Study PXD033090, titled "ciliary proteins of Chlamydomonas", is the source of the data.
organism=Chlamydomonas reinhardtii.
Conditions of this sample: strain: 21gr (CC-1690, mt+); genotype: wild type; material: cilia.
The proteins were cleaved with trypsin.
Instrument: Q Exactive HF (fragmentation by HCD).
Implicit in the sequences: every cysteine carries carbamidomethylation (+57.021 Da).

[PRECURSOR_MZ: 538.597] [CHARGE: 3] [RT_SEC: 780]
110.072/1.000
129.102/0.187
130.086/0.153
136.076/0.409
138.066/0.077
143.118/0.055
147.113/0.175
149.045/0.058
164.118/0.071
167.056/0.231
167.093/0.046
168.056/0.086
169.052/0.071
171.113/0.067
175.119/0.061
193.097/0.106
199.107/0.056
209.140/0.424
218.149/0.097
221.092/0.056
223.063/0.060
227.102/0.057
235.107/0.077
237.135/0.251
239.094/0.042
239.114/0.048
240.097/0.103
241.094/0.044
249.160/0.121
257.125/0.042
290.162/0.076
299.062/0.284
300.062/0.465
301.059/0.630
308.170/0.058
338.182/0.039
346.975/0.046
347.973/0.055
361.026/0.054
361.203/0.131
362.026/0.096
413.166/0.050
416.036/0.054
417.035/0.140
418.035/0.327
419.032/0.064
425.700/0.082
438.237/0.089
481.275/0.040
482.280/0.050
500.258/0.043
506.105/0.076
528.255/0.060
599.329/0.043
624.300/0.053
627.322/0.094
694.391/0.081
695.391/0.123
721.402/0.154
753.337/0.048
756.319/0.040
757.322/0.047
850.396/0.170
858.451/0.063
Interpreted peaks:
- 147.113: y1
- 218.149: y2
- 438.237: y4
- 624.300: y6
- 753.337: y7
- 850.396: y8
- 425.700: y8 2+
- 237.135: b2
- 308.170: b3
- 627.322: b6
- 129.102: y1-H2O
- 130.086: y1-NH3
- 290.162: b3-H2O
- 209.140: a2
- 599.329: a6
- 413.166: internal PEAD
- 110.072: H immonium
- 136.076: Y immonium
Top candidate: HVAYVGHPEADGYAK
Conf.: 99%
Modified residues: none; Elemental formula: C73H104N20O22; Calculated mass: 1612.7634 Da; Intensity explained: 42%; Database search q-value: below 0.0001; Protein match: Uncharacterized protein (CHLRE_10g430700v5, A0A2K3D9U8); Location: 15-29; Residues whose order the peaks leave open: H1-V2, Y4-G6, A10-D11, G12-Y13